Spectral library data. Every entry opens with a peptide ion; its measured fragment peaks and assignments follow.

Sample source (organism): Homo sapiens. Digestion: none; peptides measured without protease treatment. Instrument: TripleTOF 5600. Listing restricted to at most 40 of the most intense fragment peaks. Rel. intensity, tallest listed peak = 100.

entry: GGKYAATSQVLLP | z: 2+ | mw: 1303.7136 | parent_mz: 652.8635
# ProductMz,Relative intensity,label
116.0690,23,y1
129.1010,17,
243.1440,11,b3
298.1400,14,
315.1710,11,int(SQV)
405.1900,14,
425.1810,20,
457.3080,12,
477.2400,17,b5
529.2950,18,
548.2870,22,b6
564.2900,13,
586.3330,16,b12-H2O²⁺
590.3160,13,
595.3160,18,b12²⁺
627.1740,16,
649.3240,20,b7
718.4320,11,
748.3990,12,
800.4330,11,
846.4180,14,b9-H2O
861.4680,17,
863.3640,12,
864.4400,32,b9
906.5260,17,
917.4260,13,
963.4910,54,b10
977.4900,12,
1058.5630,16,b11-H2O
1076.5790,100,b11
1077.5280,16,
1171.6320,16,b12-H2O
1189.6620,75,b12
1203.6639,11,
1414.7209,12,
1489.7050,14,
1509.7880,24,
1661.8550,15,
1817.9360,12,
1824.9260,12,
END
ID confidence: confident

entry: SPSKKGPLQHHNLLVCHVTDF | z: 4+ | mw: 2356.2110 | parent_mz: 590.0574
# ProductMz,Relative intensity,label
110.0710,8,immonium H
120.0830,4,immonium F
129.1100,3,
136.0740,4,
136.0800,4,
157.0980,3,a2
217.0800,3,
382.1660,3,y3
439.2120,3,int(VCHV)
496.2280,3,
548.7860,5,
549.0460,4,
626.3390,4,b17³⁺
646.3430,3,
659.3760,3,b18³⁺
721.2910,4,y6
731.3620,3,b20³⁺
818.9730,3,b15²⁺
820.3500,3,
820.3760,6,y7
870.4660,5,b16²⁺
905.4640,3,
933.4580,11,y8
995.5260,3,
1046.5270,3,y9
1060.6180,5,b10
1197.6550,7,b11
1311.6830,17,b12
1396.7750,5,
1424.6820,18,
1449.7490,5,
1739.9960,4,b16
1877.0430,3,b17
1957.0320,3,
2076.1069,4,
2096.4441,3,
2192.1541,11,b20
2338.1931,8,
2356.2180,100,
3384.6140,3,
END
ID confidence: confident

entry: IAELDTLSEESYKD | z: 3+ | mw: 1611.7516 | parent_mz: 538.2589
# ProductMz,Relative intensity,label
129.1010,22,
136.0730,19,immonium Y
201.1150,34,
215.1320,14,
262.1340,17,y2
265.1140,11,
292.1650,13,int(YK)
314.1740,11,b3
328.1710,11,
369.2270,12,
378.7170,9,
457.2170,10,
485.7370,9,y8²⁺
489.1890,12,
510.2950,7,
512.2350,30,y4
520.2400,15,
526.2690,8,
532.2530,19,precursor-H2O³⁺
542.2910,10,b5
550.2140,15,
623.3080,18,
625.3230,21,b6-H2O
641.2830,40,y5
643.3360,37,b6
738.4080,14,b7-H2O
740.3800,12,b13²⁺
756.4190,22,b7
770.3240,26,y6
807.4200,9,
816.4120,14,
825.4250,8,b8-H2O
839.3430,14,y7-H2O
857.3650,100,y7
920.4720,9,
951.4510,9,
1035.4740,9,
1299.6240,13,y11
1392.6370,13,
1410.7140,13,
END
ID confidence: confident